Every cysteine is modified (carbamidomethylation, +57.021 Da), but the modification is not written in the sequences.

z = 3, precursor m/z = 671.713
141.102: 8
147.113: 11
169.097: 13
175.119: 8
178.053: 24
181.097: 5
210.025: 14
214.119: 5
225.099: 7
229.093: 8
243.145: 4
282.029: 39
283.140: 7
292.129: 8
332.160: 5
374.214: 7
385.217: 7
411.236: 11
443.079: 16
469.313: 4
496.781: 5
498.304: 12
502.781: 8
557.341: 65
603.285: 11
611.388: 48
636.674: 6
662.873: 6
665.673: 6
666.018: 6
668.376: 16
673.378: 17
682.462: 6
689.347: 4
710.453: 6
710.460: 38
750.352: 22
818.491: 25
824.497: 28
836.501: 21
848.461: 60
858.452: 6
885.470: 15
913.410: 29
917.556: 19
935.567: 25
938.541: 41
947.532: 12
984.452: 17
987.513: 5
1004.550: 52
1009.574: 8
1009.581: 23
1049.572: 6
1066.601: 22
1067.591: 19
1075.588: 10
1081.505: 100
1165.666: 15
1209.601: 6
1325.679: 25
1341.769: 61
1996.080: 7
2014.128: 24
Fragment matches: 147.11 [y1 +K]; 557.34 [y5]; 848.46 [y7 +YQ]; 947.53 [y8 +V]; 1004.55 [y9 +G]; 502.78 [y9^2]; 1075.59 [y10 +A]; 385.22 [b3 +RLD]; 498.30 [b4 +I]; 611.39 [b5 +L]; 710.45 [b6 +V]; 824.50 [b7 +N]; 938.54 [b8 +N]; 1009.58 [b9 +A]; 1066.60 [b10 +G]; 1165.67 [b11 +V]; 668.38 [y6-17]; 496.78 [b9-17^2]; 1049.57 [b10-17]; 682.46 [a6]; 283.14 [int PAN]; 411.24 [int PANK]
First choice: RLDILVNNAGVYQPANKK
P(correct): 99%
Modifications: none
Chemical formula: C89H149N27O26
Theoretical neutral mass: 2012.1167 Da
Intensity explained: 40%
Bond coverage: 11 of 17
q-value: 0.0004
Source protein: Retinol dehydrogenase 14 (NEMVEDRAFT_v1g172167, A7SMN3)
Residues: 124-141
Protein's organism: Nematostella vectensis
Residues whose order the peaks leave open: R1-D3, Y12-Q13, P14-K17

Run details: Species of origin: Nematostella vectensis. enzyme=trypsin. The data come from Q Exactive. Charge deconvolution was applied to those fragments whose charge was readable.